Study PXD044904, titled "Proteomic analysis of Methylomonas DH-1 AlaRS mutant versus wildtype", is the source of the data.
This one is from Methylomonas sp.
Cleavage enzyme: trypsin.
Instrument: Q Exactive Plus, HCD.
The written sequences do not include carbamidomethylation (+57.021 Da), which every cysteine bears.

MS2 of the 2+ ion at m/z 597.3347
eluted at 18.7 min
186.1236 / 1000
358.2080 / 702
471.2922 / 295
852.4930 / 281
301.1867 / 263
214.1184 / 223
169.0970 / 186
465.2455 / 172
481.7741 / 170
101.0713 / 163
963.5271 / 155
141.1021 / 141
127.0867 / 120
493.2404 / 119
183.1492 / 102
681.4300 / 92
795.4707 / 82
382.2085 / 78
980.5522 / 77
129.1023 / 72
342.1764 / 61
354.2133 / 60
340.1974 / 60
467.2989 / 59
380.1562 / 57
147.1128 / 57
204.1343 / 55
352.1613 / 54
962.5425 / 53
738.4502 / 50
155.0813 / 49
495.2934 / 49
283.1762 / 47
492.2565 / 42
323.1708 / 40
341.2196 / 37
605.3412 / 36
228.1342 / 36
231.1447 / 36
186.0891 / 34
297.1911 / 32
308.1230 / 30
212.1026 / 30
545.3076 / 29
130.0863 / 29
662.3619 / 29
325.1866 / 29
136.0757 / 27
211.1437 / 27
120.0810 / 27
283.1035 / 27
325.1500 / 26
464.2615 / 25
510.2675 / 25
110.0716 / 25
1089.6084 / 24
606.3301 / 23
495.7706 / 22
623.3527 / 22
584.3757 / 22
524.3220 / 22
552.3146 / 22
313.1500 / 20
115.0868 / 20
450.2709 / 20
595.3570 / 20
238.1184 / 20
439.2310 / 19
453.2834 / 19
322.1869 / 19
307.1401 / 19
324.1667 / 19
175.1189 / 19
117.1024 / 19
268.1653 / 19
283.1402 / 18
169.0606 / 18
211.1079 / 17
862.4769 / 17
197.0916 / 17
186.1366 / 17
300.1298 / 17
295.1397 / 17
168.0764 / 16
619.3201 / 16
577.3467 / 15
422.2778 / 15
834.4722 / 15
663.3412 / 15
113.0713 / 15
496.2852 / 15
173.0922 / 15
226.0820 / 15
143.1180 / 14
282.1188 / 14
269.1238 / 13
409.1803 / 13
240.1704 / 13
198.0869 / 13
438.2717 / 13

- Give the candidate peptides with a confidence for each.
  1. NVQGGGPIIGPGK - very high, 99%

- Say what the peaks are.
  186.1236 is a2+; 358.2080 is y4+; 471.2922 is y5+; 852.4930 is y10+; 301.1867 is y3+; 214.1184 is b2+; 101.0713 is imm(Q); 963.5271 is y11-NH3+; 127.0867 is GP-CO internal; 183.1492 is PI-CO internal; 681.4300 is y7+; 795.4707 is y9+; 980.5522 is y11+; 129.1023 is y1-H2O+; 342.1764 is b3+; 340.1974 is y4-H2O+; 147.1128 is y1+; 204.1343 is y2+; 738.4502 is y8+; 155.0813 is GP internal; 283.1762 is y3-H2O+; 341.2196 is y7++; 228.1342 is VQ internal; 186.0891 is QG internal; 212.1026 is GGP internal; 130.0863 is y1-NH3+; 325.1866 is GGPI internal; 211.1437 is PI internal; 325.1500 is b3-NH3+; 584.3757 is y6+; 324.1667 is b3-H2O+; 268.1653 is GPI internal; 197.0916 is b2-NH3+; 300.1298 is QGGG internal; 269.1238 is GGGP internal

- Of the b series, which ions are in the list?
  b2 and b3.

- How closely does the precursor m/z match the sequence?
  Calc. m/z 597.3355, error -1.3 ppm.